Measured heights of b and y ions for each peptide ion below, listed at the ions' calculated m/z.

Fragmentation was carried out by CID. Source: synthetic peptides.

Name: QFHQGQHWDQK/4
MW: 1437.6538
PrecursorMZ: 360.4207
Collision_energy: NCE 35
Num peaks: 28
195.6028 1 y3²⁺
207.1002 3 b3²⁺
238.4504 1 y5³⁺
275.1714 67 y2
288.4684 1 b7³⁺
288.6425 1 y4²⁺
299.6403 1 b5²⁺
342.8299 25 y8³⁺
357.1719 1 y5²⁺
363.6695 1 b6²⁺
388.8372 100 b9³⁺
390.1983 12 y3
413.1932 9 b3
421.2012 3 y6²⁺
432.1990 45 b7²⁺
437.5390 32 y10³⁺
513.7412 9 y8²⁺
525.2386 2 b8²⁺
541.2518 1 b4
576.2776 13 y4
582.2707 3 y9²⁺
582.7521 3 b9²⁺
598.2732 1 b5
713.3365 1 y5
726.3318 1 b6
841.3951 1 y6
863.3907 1 b7
898.4166 1 y7

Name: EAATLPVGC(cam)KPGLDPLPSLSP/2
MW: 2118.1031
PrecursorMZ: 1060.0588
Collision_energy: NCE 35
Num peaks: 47
316.1867 1 y3
373.1718 2 b4
403.2187 2 y4
486.2558 14 b5
500.2715 41 y5
514.2657 3 b10²⁺
583.3086 2 b6
591.3028 2 b12²⁺
613.3555 3 y6
682.3770 7 b7
705.3583 1 b14²⁺
710.4083 31 y7
719.3740 2 y14²⁺
739.3985 3 b8
768.9081 2 y15²⁺
810.4267 9 b16²⁺
817.4346 48 y16²⁺
825.4352 10 y8
858.9531 8 b17²⁺
873.9766 10 y17²⁺
899.4291 9 b9
902.4691 34 b18²⁺
924.5004 17 y18²⁺
938.5193 5 y9
959.0112 100 b19²⁺
960.0190 36 y19²⁺
995.5375 7 y20²⁺
995.5408 7 y10
1002.5272 77 b20²⁺
1027.5240 21 b10
1092.5935 23 y11
1124.5769 2 b11
1181.5983 2 b12
1220.6885 9 y12
1294.6824 14 b13
1380.7191 7 y13
1409.7094 38 b14
1437.7406 22 y14
1506.7621 2 b15
1536.8091 2 y15
1619.8462 50 b16
1633.8618 68 y16
1716.8989 1 b17
1746.9459 3 y17
1803.9309 1 b18
1847.9935 1 y18
1919.0306 1 y19

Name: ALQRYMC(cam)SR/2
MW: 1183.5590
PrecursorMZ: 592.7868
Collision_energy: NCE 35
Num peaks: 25
175.1190 7 y1
185.1284 5 b2
235.1477 1 b4²⁺
262.1510 11 y2
277.1147 1 y4²⁺
313.1870 5 b3
316.6794 1 b5²⁺
358.6464 2 y5²⁺
382.1996 2 b6²⁺
422.1816 29 y3
436.6969 11 y6²⁺
462.2149 6 b7²⁺
469.2881 30 b4
500.7262 18 y7²⁺
505.7310 4 b8²⁺
553.2221 53 y4
557.2682 14 y8²⁺
632.3515 14 b5
716.2855 100 y5
763.3920 45 b6
872.3865 2 y6
923.4226 25 b7
1000.4451 1 y7
1010.4547 26 b8
1113.5292 1 y8

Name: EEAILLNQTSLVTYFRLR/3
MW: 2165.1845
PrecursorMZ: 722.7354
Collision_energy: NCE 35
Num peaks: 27
259.0925 1 b2
288.2030 1 y2
296.1899 1 y4²⁺
330.1296 1 b3
377.7216 1 y5²⁺
428.2454 1 y6²⁺
443.2137 2 b4
444.3041 1 y3
534.3217 1 y8²⁺
556.2977 2 b5
577.8376 1 y9²⁺
591.3726 1 y4
628.3615 3 y10²⁺
669.3818 2 b6
692.3908 5 y11²⁺
749.4122 38 y12²⁺
783.4247 1 b7
805.9543 58 y13²⁺
862.4963 100 y14²⁺
911.4833 1 b8
919.0383 10 y15²⁺
954.5519 12 y7
954.5569 12 y16²⁺
996.5436 1 b17²⁺
1012.5309 1 b9
1019.0782 1 y17²⁺
1575.8264 1 b14

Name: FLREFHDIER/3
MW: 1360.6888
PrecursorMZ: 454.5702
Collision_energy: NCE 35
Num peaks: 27
175.1190 10 y1
209.1264 1 y3²⁺
209.1341 1 b3²⁺
261.1598 2 b2
273.6554 1 b4²⁺
304.1616 8 y2
335.1694 28 y5²⁺
347.1896 1 b5²⁺
408.7036 73 y6²⁺
415.7190 62 b6²⁺
417.2456 42 y3
417.2609 42 b3
473.2249 29 y7²⁺
473.2325 29 b7²⁺
529.7745 9 b8²⁺
532.2725 100 y4
546.3035 49 b4
551.2755 17 y8²⁺
594.2958 12 b9²⁺
607.8174 13 y9²⁺
669.3315 5 y5
693.3719 17 b5
816.3999 1 y6
830.4308 1 b6
945.4424 1 y7
945.4577 1 b7
1058.5417 1 b8

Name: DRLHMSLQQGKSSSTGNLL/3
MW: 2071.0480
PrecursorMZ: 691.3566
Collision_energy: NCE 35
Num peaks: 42
245.1860 3 y2
261.6428 1 b4²⁺
272.1353 1 b2
327.1630 1 b5²⁺
359.2289 1 y3
370.6790 1 b6²⁺
385.2194 1 b3
416.2504 1 y4
427.2211 1 b7²⁺
482.2589 1 y10²⁺
491.2504 7 b8²⁺
517.2980 2 y5
522.2783 2 b4
546.2882 1 y11²⁺
555.2797 13 b9²⁺
583.7904 4 b10²⁺
604.3301 20 y6
610.3175 23 y12²⁺
647.8379 100 b11²⁺
653.3188 9 b5
710.3755 2 y14²⁺
734.8699 3 b13²⁺
740.3508 1 b6
775.8958 1 y15²⁺
778.3859 6 b14²⁺
778.3941 6 y8
828.9097 7 b15²⁺
844.4252 1 y16²⁺
853.4349 3 b7
857.4205 5 b16²⁺
900.9673 1 y17²⁺
906.4891 6 y9
914.4420 55 b17²⁺
963.5106 4 y10
970.9840 18 b18²⁺
981.4935 1 b8
1091.5691 1 y11
1109.5520 1 b9
1166.5735 1 b10
1219.6277 1 y12
1294.6685 1 b11
1332.7118 1 y13

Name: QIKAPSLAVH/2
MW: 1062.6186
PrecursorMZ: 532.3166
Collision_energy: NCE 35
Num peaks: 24
156.0768 32 y1
242.1499 11 b2
255.1452 16 y2
312.1792 1 y6²⁺
313.1870 1 b6²⁺
326.1823 10 y3
347.6978 3 y7²⁺
370.2449 4 b3
405.2476 14 b8²⁺
411.7452 14 y8²⁺
439.2664 6 y4
441.2820 16 b4
454.7818 11 b9²⁺
468.2873 27 y9²⁺
526.2984 9 y5
538.3348 3 b5
623.3511 100 y6
625.3668 4 b6
694.3882 49 y7
738.4509 3 b7
809.4880 8 b8
822.4832 53 y8
908.5564 52 b9
935.5673 2 y9

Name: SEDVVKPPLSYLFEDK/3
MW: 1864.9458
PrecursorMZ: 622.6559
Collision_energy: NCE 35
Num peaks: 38
217.0819 7 b2
262.1397 1 y2
326.1711 1 y5²⁺
332.1089 7 b3
378.2003 1 b7²⁺
391.1823 1 y3
407.7027 1 y6²⁺
426.7267 2 b8²⁺
431.1772 6 b4
451.2187 1 y7²⁺
483.2687 1 b9²⁺
530.2457 6 b5
538.2507 6 y4
556.2871 1 y9²⁺
604.8135 21 y10²⁺
608.3164 3 b11²⁺
651.3348 5 y5
658.3406 1 b6
664.8585 1 b12²⁺
668.8610 13 y11²⁺
718.3952 41 y12²⁺
738.3926 1 b13²⁺
755.3934 1 b7
767.9294 14 y13²⁺
802.9139 1 b14²⁺
814.3981 3 y6
825.4429 100 y14²⁺
852.4462 1 b8
860.4274 1 b15²⁺
889.9642 1 y15²⁺
901.4302 4 y7
965.5302 1 b9
1014.5142 1 y8
1052.5623 1 b10
1111.5670 1 y9
1208.6198 2 y10
1215.6256 1 b11
1328.7096 1 b12

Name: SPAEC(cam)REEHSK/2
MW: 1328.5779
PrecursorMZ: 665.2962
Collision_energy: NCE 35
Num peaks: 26
234.1448 14 y2
256.1292 5 b3
315.1481 1 y5²⁺
351.1554 1 b6²⁺
371.2037 20 y3
385.1718 8 b4
473.2140 10 y7²⁺
480.1980 2 b8²⁺
500.2463 16 y4
537.7353 14 y8²⁺
545.2025 2 b5
548.7275 25 b9²⁺
573.2538 17 y9²⁺
592.2435 100 b10²⁺
621.7802 14 y10²⁺
629.2889 11 y5
701.3035 7 b6
785.3900 5 y6
830.3461 27 b7
945.4207 22 y7
959.3887 53 b8
1074.4633 10 y8
1096.4476 39 b9
1145.5004 6 y9
1183.4796 11 b10
1242.5531 1 y10

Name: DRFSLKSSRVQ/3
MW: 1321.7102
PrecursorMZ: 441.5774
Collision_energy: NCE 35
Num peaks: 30
147.0764 3 y1
201.6266 1 y3²⁺
210.1055 1 b3²⁺
245.1426 1 y4²⁺
246.1448 1 y2
253.6215 1 b4²⁺
272.1353 2 b2
288.6586 6 y5²⁺
310.1635 1 b5²⁺
352.7061 11 y6²⁺
374.2110 2 b6²⁺
402.2459 4 y3
409.2481 10 y7²⁺
417.7271 10 b7²⁺
419.2037 2 b3
452.7642 1 y8²⁺
461.2431 1 b8²⁺
489.2780 25 y4
506.2358 12 b4
526.2984 3 y9²⁺
539.2936 6 b9²⁺
576.3100 100 y5
588.8278 5 b10²⁺
604.3489 1 y10²⁺
619.3198 66 b5
704.4050 6 y6
747.4148 10 b6
817.4890 1 y7
834.4468 1 b7
904.5211 1 y8

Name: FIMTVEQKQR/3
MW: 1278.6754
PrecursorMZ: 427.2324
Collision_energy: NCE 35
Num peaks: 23
152.0924 1 y2²⁺
175.1190 2 y1
216.1399 1 y3²⁺
261.1598 13 b2
280.1692 1 y4²⁺
303.1775 1 y2
344.6905 1 y5²⁺
392.2002 3 b3
394.2247 1 y6²⁺
431.2725 1 y3
444.7485 7 y7²⁺
489.2599 1 b8²⁺
493.2479 1 b4
510.2688 100 y8²⁺
553.2892 2 b9²⁺
559.3311 1 y4
566.8108 4 y9²⁺
592.3163 1 b5
688.3737 1 y5
721.3589 1 b6
849.4175 1 b7
888.4897 1 y7
1019.5302 1 y8